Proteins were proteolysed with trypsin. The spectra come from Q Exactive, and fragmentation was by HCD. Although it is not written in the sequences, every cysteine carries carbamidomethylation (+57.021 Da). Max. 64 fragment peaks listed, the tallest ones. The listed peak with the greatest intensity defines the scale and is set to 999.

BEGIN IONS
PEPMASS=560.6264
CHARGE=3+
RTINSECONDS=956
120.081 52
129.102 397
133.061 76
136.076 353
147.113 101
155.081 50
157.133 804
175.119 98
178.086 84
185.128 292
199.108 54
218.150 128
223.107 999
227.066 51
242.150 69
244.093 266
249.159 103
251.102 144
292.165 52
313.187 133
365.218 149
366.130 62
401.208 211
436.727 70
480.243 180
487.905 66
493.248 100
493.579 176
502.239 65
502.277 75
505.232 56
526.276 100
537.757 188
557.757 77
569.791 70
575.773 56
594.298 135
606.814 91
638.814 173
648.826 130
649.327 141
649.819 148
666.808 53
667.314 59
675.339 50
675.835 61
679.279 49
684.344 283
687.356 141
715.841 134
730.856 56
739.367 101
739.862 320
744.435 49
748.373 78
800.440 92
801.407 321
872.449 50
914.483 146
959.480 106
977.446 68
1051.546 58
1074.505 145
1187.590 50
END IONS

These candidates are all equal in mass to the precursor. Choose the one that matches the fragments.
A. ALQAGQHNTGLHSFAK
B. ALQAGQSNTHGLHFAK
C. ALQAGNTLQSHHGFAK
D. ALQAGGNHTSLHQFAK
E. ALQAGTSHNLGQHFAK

Best fit: E
b and y ions matched to peaks: 8 for A, 9 for B, 8 for C, 10 for D and 15 for E.

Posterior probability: 99%
Explained peaks: 120.081 [imm F], 129.102 [y1-H2O], 147.113 [y1], 157.133 [a2], 185.128 [b2], 218.150 [y2], 313.187 [b3], 365.218 [y3], 502.277 [y4], 526.276 [y9 2+], 569.791 [y10 2+], 648.826 [y12 2+], 649.327 [b13-H2O 2+], 649.819 [b13-NH3 2+], 675.339 [y13-H2O 2+], 675.835 [y13-NH3 2+], 684.344 [y13 2+], 687.356 [y6], 739.367 [y14-H2O 2+], 739.862 [y14-NH3 2+], 748.373 [y14 2+], 800.440 [y7], 914.483 [y8], 1051.546 [y9]